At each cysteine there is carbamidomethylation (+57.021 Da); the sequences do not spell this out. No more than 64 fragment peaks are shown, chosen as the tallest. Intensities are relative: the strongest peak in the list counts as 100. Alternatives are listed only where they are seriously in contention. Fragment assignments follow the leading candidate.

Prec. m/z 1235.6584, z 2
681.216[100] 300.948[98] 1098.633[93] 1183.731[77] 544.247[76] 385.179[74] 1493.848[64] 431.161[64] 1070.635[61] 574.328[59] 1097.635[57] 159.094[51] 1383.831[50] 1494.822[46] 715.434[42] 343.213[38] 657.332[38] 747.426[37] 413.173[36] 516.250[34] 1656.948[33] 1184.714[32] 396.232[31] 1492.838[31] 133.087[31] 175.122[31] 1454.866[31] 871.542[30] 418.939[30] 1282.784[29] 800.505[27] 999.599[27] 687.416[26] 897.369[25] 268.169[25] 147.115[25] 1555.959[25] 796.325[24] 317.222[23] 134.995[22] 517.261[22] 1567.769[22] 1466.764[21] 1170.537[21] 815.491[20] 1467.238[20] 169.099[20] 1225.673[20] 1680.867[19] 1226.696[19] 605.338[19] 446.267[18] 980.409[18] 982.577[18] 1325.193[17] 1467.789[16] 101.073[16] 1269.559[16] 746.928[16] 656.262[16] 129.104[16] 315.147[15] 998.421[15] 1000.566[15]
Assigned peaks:
ion	m/z
y11	1183.731
a4	385.179
y10	1070.635
y5	574.328
y13	1383.831
b4	413.173
y14	1454.866
y8	871.542
y12	1282.784
y7	800.505
y9	999.599
y6	687.416
b10-H2O	897.369
y1	147.115
b9-H2O	796.325
y3	317.222
y4	446.267
y9-NH3	982.577
Q immonium	101.073
b7	656.262
y1-H2O	129.104
b11-H2O	998.421
Top hit: TN[Ammonia-loss]DVAGDGTTTATVLAQALIQEGLK (confidence 70%)
Precursor neutral mass: 2469.302 Da

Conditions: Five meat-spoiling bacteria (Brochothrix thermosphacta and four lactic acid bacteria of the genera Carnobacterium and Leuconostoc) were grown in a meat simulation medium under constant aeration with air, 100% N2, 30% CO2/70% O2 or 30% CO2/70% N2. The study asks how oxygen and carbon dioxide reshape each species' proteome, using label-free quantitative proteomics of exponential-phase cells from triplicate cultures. Conditions of this sample: material: bacterial cells; medium: meat simulation medium; time: exponential growth phase. The proteins were cleaved with trypsin. The measurements used Q Exactive HF-X as the mass spectrometer and HCD for fragmentation.